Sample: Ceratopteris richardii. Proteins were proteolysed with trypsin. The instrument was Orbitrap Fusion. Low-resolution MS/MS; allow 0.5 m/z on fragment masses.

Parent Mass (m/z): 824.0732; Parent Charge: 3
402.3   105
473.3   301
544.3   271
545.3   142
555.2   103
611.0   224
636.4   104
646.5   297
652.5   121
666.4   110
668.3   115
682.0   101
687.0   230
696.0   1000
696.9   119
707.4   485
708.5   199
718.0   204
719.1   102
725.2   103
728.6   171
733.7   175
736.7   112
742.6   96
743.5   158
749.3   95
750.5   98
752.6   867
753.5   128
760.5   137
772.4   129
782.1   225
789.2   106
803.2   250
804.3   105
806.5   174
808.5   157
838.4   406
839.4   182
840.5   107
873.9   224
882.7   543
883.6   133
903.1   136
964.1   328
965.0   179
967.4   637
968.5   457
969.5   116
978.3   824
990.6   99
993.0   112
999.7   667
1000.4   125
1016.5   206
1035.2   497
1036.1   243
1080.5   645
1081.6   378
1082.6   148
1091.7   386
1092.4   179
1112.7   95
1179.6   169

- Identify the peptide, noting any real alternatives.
  (+42.01)-ATDHAKPPSASDAVLEMYAAINR
Probability correct: 0.95

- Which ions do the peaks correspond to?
  402.3 y(3)
473.3 y(4)
544.3 y(5)
611.0 b(12)^2+
646.5 b(13)^2+
666.4 b(6)
687.0 b(14)-H2O^2+
696.0 b(14)^2+
707.4 y(6)
708.5 y(6) M+1
743.5 b(15)-H2O^2+
752.6 b(15)^2+
838.4 y(7)
839.4 y(7) M+1
882.7 b(17)^2+
903.1 y(17)^2+
964.1 b(18)^2+
967.4 y(8)
968.5 y(8) M+1
999.7 b(19)^2+
1035.2 b(20)^2+
1080.5 y(9)
1081.6 y(9) M+1
1091.7 b(21)^2+
1179.6 y(10)

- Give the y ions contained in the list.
  y3, y4, y5, y6, y7, y8, y9, y10 and y17.